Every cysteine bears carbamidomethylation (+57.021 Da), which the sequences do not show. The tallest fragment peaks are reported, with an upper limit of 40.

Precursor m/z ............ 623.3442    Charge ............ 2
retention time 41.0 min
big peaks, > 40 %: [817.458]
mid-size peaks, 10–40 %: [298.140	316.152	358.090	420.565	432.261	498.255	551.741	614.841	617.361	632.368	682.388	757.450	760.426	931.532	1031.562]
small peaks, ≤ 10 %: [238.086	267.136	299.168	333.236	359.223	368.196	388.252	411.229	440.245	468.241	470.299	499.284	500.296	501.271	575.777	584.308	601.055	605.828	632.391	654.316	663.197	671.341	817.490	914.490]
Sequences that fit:
  DVTIGQSLVWK | confident, 99%
Elemental formula: C57H92N14O17 | Monoisotopic mass: 1244.6765 Da | Precursor mass error: -2.1 ppm | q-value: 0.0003 | Protein: Carbamoyl phosphate synthase small chain (carA, Q57C28) | Protein positions: 180-190 | Residues whose order the peaks leave open: D1-T3, S7-L8, V9-K11
Labelled peaks:
298.140,b3-H2O
316.152,b3
411.229,b4-H2O
432.261,y3
468.241,b5-H2O
614.841,parent-NH3++
632.368,y5
760.426,y6
817.458,y7

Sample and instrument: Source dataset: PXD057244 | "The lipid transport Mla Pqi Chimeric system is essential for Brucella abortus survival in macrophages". This sample is of Brucella abortus origin. The sample: material: cell lysate; extract: Strep-tag affinity pull-down of MpcA (MagStrep XT beads). Protein cleavage by trypsin. Which instrument? timsTOF Pro.